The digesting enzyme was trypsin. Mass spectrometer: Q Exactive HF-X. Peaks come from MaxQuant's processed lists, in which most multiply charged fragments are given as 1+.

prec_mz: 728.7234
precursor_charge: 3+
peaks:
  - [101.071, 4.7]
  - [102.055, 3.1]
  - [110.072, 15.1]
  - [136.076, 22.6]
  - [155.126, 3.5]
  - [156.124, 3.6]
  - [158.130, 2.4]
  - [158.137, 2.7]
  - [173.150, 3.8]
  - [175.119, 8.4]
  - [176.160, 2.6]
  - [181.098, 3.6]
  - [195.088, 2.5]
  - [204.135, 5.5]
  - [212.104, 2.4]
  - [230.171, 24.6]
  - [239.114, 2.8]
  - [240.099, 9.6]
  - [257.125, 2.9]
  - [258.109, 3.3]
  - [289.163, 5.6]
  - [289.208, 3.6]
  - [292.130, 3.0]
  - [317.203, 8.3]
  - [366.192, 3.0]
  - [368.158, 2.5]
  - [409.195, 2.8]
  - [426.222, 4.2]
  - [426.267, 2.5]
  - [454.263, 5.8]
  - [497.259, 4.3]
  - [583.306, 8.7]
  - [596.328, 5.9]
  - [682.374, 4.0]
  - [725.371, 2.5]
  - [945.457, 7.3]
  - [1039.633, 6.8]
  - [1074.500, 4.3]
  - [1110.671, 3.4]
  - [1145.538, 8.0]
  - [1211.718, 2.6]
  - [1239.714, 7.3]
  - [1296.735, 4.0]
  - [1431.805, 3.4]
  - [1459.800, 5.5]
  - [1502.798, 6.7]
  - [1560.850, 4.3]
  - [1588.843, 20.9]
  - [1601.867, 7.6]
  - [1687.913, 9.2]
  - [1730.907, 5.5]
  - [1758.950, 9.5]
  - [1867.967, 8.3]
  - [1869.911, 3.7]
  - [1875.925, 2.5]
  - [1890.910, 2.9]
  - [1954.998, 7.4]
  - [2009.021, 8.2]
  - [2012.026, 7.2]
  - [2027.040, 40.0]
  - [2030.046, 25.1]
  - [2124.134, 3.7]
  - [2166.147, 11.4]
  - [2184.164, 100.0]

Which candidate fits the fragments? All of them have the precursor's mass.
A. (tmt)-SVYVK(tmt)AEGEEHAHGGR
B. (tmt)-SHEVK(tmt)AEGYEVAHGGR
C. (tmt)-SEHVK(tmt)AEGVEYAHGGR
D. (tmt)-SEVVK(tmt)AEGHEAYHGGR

B
Looking at matched b and y ions, we get 8 for A, 25 for B, 19 for C and 6 for D.

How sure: confident, 99%
What each peak is: 102.06 (immonium E); 110.07 (immonium H); 136.08 (immonium Y); 175.12 (y(1)); 195.09 (int(HG)); 230.17 (whole tag); 240.10 (int(AEG-18)); 258.11 (int(AEG)); 289.16 (y(3)); 289.21 (a(1)); 317.20 (b(1)); 409.20 (y(4)-17); 426.22 (y(4)); 426.27 (a(2)); 454.26 (b(2)); 497.26 (y(5)); 583.31 (b(3)); 596.33 (y(6)); 682.37 (b(4)); 725.37 (y(7)); 945.46 (y(9)); 1039.63 (b(5)); 1074.50 (y(10)); 1110.67 (b(6)); 1145.54 (y(11)); 1211.72 (a(7)); 1239.71 (b(7)); 1296.74 (b(8)); 1431.81 (a(9)); 1459.80 (b(9)); 1502.80 (y(12)); 1560.85 (a(10)); 1588.84 (b(10)); 1601.87 (y(13)); 1687.91 (b(11)); 1730.91 (y(14)); 1758.95 (b(12)); 1867.97 (y(15)); 2184.16 (p)